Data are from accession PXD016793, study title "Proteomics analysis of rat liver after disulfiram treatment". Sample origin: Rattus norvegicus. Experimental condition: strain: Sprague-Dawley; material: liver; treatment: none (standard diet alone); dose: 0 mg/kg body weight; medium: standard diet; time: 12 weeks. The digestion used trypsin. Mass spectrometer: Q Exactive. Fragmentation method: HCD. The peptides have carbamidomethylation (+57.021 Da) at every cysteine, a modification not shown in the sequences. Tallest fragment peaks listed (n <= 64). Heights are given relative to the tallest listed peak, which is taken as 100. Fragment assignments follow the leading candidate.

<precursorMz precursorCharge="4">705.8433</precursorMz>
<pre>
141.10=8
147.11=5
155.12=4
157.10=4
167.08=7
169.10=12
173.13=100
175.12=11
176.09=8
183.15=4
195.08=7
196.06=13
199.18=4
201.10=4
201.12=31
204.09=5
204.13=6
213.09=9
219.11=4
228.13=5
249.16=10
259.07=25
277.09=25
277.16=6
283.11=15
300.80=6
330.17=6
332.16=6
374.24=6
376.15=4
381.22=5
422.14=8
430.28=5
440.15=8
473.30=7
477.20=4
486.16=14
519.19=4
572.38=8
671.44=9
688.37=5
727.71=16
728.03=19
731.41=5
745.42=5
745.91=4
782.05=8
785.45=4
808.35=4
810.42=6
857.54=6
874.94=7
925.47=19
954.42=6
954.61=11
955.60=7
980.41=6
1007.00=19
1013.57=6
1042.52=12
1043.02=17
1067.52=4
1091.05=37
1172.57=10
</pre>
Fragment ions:
175.12 y(1)
430.28 y(4)
688.37 y(6)
745.91 y(12)^2
810.42 y(13)^2
874.94 y(14)^2
925.47 y(15)^2
1007.00 y(16)^2
1042.52 y(17)^2
1091.05 y(18)^2
727.71 y(18)^3
1172.57 y(19)^2
782.05 y(19)^3
201.12 b(2)
330.17 b(3)
477.20 b(4)
808.35 b(7)
173.13 a(2)
141.10 PA-CO internal
169.10 PA internal
259.07 EM(ox)-H2O internal
277.09 EM(ox) internal
332.16 YPA internal
422.14 EM(ox)Y-H2O internal
440.15 EM(ox)Y internal
1043.02 y(17)^2 iso1
Best hit: TVEM(ox)YPAYTEEELKRFEEELAAR - 0.99
Calculated mass: 2819.3324 Da; Intensity explained: 61%; Backbone bonds with an ion: 13 of 22; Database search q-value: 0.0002; Observed mass: 2819.344 Da; Residues whose order the peaks leave open: T1-V2, E12-E17, L20-A22